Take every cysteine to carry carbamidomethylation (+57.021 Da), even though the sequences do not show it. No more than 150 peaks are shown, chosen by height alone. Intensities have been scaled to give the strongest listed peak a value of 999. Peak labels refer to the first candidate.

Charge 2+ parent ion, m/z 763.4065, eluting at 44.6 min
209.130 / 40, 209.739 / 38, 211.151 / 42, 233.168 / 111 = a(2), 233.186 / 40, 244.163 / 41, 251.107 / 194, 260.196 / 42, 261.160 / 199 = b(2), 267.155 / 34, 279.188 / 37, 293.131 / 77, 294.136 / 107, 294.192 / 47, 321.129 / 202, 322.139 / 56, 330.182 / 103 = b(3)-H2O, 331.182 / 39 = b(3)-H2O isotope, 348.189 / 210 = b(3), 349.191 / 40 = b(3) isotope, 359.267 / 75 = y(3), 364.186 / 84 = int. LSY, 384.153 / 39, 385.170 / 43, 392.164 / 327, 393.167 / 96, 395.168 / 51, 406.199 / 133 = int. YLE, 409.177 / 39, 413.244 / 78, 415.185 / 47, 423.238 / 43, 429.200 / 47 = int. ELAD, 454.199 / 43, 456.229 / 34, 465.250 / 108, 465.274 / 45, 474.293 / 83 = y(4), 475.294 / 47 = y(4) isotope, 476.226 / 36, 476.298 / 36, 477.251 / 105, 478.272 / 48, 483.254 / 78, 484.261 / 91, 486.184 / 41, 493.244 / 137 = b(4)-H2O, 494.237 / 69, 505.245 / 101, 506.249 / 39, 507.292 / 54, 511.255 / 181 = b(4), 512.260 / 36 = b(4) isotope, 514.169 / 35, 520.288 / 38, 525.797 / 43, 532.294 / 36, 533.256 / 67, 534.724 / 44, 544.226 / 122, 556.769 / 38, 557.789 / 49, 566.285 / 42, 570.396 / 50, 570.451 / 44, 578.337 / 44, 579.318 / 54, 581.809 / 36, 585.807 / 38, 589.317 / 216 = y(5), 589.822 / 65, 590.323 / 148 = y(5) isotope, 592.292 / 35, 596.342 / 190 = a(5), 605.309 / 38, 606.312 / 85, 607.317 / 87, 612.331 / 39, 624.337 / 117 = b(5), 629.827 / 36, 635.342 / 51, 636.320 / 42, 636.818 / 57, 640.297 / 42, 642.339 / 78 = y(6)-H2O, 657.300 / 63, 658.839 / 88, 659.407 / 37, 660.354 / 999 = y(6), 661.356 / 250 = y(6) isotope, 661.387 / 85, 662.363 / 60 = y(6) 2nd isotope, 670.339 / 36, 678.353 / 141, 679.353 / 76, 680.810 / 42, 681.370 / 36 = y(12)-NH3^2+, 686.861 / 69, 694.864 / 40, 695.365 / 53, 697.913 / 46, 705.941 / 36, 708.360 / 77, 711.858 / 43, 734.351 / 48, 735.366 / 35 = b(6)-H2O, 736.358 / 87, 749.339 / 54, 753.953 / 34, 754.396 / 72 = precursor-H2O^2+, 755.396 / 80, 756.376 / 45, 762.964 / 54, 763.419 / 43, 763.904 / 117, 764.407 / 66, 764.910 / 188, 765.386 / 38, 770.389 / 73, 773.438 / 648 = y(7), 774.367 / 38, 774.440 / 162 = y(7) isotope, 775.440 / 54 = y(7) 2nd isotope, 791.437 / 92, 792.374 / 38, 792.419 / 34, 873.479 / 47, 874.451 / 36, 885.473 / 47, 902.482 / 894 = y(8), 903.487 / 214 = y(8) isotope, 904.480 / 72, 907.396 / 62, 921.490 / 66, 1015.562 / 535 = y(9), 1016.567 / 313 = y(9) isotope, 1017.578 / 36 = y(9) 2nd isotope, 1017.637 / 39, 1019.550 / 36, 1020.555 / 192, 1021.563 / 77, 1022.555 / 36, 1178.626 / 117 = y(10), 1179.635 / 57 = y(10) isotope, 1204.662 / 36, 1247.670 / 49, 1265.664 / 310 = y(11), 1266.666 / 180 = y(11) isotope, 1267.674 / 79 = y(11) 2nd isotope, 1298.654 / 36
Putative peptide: FLSYLELADDLVK - 0.99
Modifications: none
Chemical formula: C72H112N14O22
Theoretical neutral mass: 1524.8076 Da
Intensity explained: 51%

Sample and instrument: The sample was taken from Flavobacterium sp. F52. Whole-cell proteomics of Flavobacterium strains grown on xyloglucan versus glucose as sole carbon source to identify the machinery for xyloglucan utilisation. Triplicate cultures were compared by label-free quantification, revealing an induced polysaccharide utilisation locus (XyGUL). Peptides were produced with trypsin as the protease. Instrument | Orbitrap Fusion.